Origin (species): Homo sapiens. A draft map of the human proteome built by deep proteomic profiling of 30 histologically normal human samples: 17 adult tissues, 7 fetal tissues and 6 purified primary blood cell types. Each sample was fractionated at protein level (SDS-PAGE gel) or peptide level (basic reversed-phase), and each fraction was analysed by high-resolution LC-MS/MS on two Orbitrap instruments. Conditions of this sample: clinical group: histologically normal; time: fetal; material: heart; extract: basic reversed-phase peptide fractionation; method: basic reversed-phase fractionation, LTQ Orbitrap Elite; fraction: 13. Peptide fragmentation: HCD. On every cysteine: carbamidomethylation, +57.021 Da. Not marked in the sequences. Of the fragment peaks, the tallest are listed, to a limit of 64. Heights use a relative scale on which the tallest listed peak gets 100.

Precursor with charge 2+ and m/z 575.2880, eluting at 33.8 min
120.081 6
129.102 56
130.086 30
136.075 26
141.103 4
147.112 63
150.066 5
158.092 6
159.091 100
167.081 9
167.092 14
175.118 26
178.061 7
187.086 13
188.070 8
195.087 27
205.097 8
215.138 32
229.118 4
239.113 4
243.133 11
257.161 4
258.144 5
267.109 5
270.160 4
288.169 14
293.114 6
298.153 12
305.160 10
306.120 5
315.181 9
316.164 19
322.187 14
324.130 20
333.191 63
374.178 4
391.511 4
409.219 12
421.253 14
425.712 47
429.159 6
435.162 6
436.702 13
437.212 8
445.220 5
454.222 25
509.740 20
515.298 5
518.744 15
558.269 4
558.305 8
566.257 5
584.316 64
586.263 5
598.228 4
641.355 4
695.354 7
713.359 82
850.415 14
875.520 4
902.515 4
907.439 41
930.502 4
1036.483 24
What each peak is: [(713.359, "y5"), (584.316, "y4"), (425.712, "y6++"), (907.439, "y7"), (215.138, "a2"), (195.087, "internal GH"), (175.118, "y1"), (136.075, "imm Y"), (454.222, "y7++"), (1036.483, "y8"), (509.740, "y8-H2O++"), (324.130, "internal EGH"), (518.744, "y8++"), (850.415, "y6"), (167.092, "internal GH-CO"), (421.253, "y3"), (322.187, "y2"), (409.219, "a4"), (243.133, "b2"), (305.160, "y2-NH3"), (437.212, "b4"), (695.354, "y5-H2O"), (120.081, "imm F"), (158.092, "y1-NH3"), (293.114, "internal EY"), (566.257, "b5"), (267.109, "internal HE"), (306.120, "internal EGH-H2O"), (445.220, "y7-H2O++"), (239.113, "internal HE-CO")]
Best candidate: LEGHEYVFR
Confidence in the match: 0.99
Modifications: none
Explained intensity: 54%
Cleavages seen: 8 of 8
Protein match: Titin (TTN, Q8WZ42)
Residues: 17209-17217
Taxon: Homo sapiens
Residues whose order the peaks leave open: none